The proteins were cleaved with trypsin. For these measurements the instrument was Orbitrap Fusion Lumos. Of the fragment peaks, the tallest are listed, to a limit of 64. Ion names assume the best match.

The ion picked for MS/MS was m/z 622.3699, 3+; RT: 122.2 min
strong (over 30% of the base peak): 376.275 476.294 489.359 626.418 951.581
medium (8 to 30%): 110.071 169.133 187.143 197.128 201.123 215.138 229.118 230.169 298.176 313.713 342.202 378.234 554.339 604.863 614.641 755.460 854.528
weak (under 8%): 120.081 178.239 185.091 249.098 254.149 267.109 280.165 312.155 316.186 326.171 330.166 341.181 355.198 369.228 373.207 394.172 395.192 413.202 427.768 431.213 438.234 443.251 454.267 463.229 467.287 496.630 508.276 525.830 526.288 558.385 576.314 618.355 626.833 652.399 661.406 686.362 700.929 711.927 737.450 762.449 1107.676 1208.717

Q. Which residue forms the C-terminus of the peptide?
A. It is lysine (K).

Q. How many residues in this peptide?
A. 15 residues long.

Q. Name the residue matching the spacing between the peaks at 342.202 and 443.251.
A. The gap amounts to 101.049; the matching residue is threonine (T) at residue mass 101.048.

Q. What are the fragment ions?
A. y1 (376.275); y2 (489.359); y3 (626.418); y3²⁺ (313.713); y4 (755.460); y4²⁺ (378.234); y5 (854.528); y5²⁺ (427.768); y6 (951.581); y6²⁺ (476.294); y7²⁺ (525.830); y8 (1107.676); y8²⁺ (554.339); y9 (1208.717); y9²⁺ (604.863); y10²⁺ (661.406); y11²⁺ (711.927); y12²⁺ (762.449); b2 (229.118); b3 (342.202); b4 (443.251); y4-H2O (737.450); y4-H2O²⁺ (369.228); y6-H2O²⁺ (467.287); y10-H2O²⁺ (652.399); b5-H2O (526.288); a2 (201.123); internal VP-CO (169.133); internal IT-CO (187.143); internal VP (197.128); internal IT (215.138); internal EH-H2O (249.098); internal GVP (254.149); internal EH (267.109); internal ITT-H2O (298.176); internal DIT-H2O (312.155); internal ITT (316.186); internal PVE (326.171); internal DIT (330.166); internal TGVP (355.198); internal TLTG (373.207); internal DITT (431.213); internal PVEH (463.229); internal PVEHI (576.314); immonium H (110.071); whole tag (230.169)

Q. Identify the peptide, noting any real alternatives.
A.
1. LDITTLTGVPVEHIK(tmt) (0.99)